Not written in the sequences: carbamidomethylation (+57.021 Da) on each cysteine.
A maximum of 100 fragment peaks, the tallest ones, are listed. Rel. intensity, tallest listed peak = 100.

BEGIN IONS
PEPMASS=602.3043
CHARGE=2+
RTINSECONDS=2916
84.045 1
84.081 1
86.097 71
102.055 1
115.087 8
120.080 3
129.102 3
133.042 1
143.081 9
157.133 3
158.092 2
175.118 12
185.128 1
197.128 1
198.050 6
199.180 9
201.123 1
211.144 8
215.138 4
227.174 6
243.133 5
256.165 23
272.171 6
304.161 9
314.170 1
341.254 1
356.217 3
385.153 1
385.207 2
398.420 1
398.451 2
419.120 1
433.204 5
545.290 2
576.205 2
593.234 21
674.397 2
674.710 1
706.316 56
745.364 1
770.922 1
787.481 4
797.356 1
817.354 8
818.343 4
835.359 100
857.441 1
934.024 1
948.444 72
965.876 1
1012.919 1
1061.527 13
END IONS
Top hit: AALLELCEER [0.99]
Modifications: only the fixed ones; Calculated mass: 1202.5965 Da; Share of listed intensity explained: 88%; From protein: Spectrin alpha chain (A0A5K4F8H0); Residues: 452-461; Residues the ladder does not order: none
Peak assignments: 835.359: y6+, 948.444: y7+, 86.097: L/I immonium, 706.316: y5+, 256.165: b3+, 593.234: y4+, 1061.527: y8+, 175.118: y1+, 199.180: internal-LL-CO, 143.081: b2+, 304.161: y2+, 817.354: y6-H2O+, 115.087: a2+, 227.174: internal-LL, 243.133: internal-LE, 433.204: y3+, 215.138: internal-LE-CO, 356.217: internal-LLE, 157.133: internal-AL-CO, 158.092: y1-NH3+, 576.205: y4-NH3+, 185.128: internal-AL, 84.045: E-H2O immonium, 102.055: E immonium, 419.120: internal-CEE, 133.042: C(cam) immonium

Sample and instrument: Material from Schistosoma mansoni was analysed. The sample: material: esophageal fragment of adult worm; time: adult, 45 days after mouse infection. For digestion, trypsin was used. Instrument: Q Exactive HF.